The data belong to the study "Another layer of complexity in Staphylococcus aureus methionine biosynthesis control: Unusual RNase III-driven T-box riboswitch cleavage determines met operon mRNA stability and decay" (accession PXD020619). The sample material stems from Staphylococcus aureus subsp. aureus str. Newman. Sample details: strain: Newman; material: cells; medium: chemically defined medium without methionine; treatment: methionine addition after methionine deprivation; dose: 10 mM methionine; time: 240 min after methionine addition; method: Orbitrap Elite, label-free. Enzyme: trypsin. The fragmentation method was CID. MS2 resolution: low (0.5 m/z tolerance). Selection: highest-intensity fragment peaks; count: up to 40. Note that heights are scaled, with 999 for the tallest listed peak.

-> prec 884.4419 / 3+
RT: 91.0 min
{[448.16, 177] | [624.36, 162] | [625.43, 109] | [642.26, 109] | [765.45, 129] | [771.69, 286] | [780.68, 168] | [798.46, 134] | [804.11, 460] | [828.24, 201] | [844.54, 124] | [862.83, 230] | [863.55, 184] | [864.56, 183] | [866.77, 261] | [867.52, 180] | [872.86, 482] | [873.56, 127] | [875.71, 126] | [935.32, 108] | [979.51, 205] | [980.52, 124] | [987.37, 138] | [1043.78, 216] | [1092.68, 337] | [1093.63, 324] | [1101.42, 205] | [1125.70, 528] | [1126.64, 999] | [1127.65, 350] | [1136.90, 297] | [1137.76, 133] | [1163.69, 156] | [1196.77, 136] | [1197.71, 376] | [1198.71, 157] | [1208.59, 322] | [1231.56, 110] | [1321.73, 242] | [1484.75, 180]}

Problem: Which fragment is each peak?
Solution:
y6 765.45
y8 979.51
y9 1092.68
y10 1163.69
y17++ 987.37
y18++ 1043.78
y19++ 1101.42
y20++ 1136.90
y21+++ 804.11
b14++ 780.68
b20++ 1125.70
b14-H2O++ 771.69
b15-H2O++ 828.24
b17-H2O++ 935.32
y8 isotope 980.52

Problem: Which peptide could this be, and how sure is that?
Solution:
1) EIHADLTEKAENHAIDVFSENLR, probability 0.99

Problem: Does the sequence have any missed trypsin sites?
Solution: 1: after K9.

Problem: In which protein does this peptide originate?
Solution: S1 RNA binding domain protein (NWMN_1969, A0A0H3KHW5), residues 282 to 304.

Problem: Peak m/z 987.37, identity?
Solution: It is y17++ at m/z 987.37: the last 17 residues (TEKAENHAIDVFSENLR), charge 2+.